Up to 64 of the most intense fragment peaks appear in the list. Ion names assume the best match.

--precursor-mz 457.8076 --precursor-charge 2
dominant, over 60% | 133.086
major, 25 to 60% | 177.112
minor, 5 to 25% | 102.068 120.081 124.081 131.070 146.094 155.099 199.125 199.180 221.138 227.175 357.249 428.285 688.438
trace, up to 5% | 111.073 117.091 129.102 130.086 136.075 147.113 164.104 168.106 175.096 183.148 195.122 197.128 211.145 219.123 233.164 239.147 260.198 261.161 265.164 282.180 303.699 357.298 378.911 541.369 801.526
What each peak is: 120.081 Imm-F, 129.102 y1-18, 130.086 y1-17, 147.113 y1, 199.180 a2, 227.175 b2, 260.198 y2, 282.180 internal IAP, 357.249 y3, 428.285 y4, 541.369 y5, 688.438 y6, 801.526 y7
Best match: LLFIAPLK - near certain
Modifications: none
Calculated mass: 913.6001 Da
Bond coverage: 7 of 7
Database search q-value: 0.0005

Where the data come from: The sample material stems from Arabidopsis thaliana. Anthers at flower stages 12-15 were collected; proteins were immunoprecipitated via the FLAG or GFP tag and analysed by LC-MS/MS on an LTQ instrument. Recorded for this sample: material: anthers; time: flower stage 12-15; genotype: wild type; extract: anti-FLAG immunoprecipitation. Enzyme: trypsin. Fragment spectra were generated by HCD and measured on LTQ.